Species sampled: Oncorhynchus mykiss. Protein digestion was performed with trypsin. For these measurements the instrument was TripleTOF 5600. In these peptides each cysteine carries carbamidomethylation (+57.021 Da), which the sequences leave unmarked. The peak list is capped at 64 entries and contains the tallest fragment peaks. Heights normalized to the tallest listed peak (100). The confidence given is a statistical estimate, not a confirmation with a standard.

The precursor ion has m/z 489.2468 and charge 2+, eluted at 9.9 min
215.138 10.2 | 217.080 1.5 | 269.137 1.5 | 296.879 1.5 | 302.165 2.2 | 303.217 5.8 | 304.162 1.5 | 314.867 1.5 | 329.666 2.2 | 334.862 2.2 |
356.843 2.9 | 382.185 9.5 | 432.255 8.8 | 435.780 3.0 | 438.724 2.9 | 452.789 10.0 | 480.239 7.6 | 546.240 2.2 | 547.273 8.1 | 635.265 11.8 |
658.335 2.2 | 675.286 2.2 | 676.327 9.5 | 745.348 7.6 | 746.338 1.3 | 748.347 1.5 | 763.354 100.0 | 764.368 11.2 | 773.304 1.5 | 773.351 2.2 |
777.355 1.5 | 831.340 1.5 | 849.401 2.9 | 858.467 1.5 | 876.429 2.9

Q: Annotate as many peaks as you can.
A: y2 (303.22) | y3 (432.26) | y4 (547.27) | y5 (676.33) | y6 (763.35) | y6²⁺ (382.19) | y7 (876.43) | y7²⁺ (438.72) | b2 (215.14) | b3 (302.17) | b5 (546.24) | b6 (675.29) | y5-H2O²⁺ (329.67) | y6-H2O (745.35) | y6-NH3 (746.34) | parent-H2O²⁺ (480.24) | int(SE) (217.08)

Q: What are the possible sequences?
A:
* TLSEDERK - high

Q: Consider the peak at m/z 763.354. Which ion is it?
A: m/z 763.354 is due to y6, that is, the last 6 residues (SEDERK), charge 1+.